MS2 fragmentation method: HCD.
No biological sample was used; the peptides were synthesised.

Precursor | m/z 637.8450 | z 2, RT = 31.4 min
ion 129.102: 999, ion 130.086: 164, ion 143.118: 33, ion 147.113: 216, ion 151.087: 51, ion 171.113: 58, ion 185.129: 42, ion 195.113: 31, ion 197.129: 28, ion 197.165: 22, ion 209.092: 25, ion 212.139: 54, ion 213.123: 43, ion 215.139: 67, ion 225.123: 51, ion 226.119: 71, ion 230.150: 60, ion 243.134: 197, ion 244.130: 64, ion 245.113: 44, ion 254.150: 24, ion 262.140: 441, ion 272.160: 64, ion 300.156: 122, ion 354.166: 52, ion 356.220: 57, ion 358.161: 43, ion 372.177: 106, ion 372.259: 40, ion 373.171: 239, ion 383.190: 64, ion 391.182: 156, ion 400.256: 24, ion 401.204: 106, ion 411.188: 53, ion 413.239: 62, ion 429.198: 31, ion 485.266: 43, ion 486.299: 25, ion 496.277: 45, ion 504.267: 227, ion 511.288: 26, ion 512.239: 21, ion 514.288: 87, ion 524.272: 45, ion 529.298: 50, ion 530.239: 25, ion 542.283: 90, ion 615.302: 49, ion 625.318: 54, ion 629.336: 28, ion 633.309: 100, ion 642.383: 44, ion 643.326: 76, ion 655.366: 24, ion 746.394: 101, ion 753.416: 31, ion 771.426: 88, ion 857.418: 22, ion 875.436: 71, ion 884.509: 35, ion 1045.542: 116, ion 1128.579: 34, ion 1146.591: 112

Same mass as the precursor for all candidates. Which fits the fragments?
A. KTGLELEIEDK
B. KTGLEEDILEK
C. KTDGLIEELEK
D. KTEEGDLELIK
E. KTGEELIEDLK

A (KTGLELEIEDK). In terms of matched b and y ions, the counts are 16 for A, 9 for B, 5 for C, 5 for D and 7 for E.

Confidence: 99%
Peaks accounted for: 147.113 y_1; 262.140 y_2; 391.182 y_3; 504.267 y_4; 633.309 y_5; 746.394 y_6; 875.436 y_7; 1045.542 y_9; 1146.591 y_10; 230.150 b_2; 400.256 b_4; 529.298 b_5; 642.383 b_6; 771.426 b_7; 884.509 b_8; 1128.579 b_10; 129.102 y_1-H2O; 130.086 y_1-NH3; 244.130 y_2-H2O; 245.113 y_2-NH3; 373.171 y_3-H2O; 615.302 y_5-H2O; 857.418 y_7-H2O; 212.139 b_2-H2O; 213.123 b_2-NH3; 511.288 b_5-H2O; 753.416 b_7-H2O; 372.259 a_4; 629.336 p-NH3++; 143.118 int. GL-CO; 171.113 int. GL; 215.139 int. LE-CO; 225.123 int. LE-H2O; 243.134 int. LE; 254.150 int. TGL-H2O; 272.160 int. TGL; 300.156 int. GLE; 354.166 int. ELE-H2O; 356.220 int. LEL; 358.161 int. IED; 372.177 int. ELE; 401.204 int. TGLE; 413.239 int. GLEL